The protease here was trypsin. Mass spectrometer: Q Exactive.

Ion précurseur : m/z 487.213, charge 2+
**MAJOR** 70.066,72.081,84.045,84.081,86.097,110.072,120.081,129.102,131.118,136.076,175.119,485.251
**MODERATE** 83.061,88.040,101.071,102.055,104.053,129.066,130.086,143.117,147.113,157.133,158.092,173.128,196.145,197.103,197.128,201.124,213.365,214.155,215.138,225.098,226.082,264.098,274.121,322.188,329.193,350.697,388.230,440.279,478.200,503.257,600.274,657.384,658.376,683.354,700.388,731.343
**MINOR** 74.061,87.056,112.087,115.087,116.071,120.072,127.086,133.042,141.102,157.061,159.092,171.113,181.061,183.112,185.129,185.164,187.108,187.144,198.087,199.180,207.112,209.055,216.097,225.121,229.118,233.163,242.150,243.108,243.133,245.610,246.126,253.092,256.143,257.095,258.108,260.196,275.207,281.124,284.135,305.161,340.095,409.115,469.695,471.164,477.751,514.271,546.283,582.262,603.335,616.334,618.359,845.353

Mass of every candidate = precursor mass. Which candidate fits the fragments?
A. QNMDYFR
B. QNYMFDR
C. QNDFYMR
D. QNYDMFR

A. b and y ions matched: 6 for A, 3 for B, 3 for C and 4 for D.

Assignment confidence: 99%
Annotated peaks:
120.08,immonium F
175.12,y1
485.25,y3
136.08,immonium Y
84.05,immonium Q-NH3
600.27,y4
104.05,immonium M
322.19,y2
101.07,a1
478.20,p-H2O²⁺
225.10,b2-H2O
226.08,b2-NH3
158.09,y1-NH3
88.04,immonium D
471.16,b4-H2O
87.06,immonium N
845.35,y6
112.09,immonium R-NH3
305.16,y2-NH3
243.11,b2
582.26,y4-H2O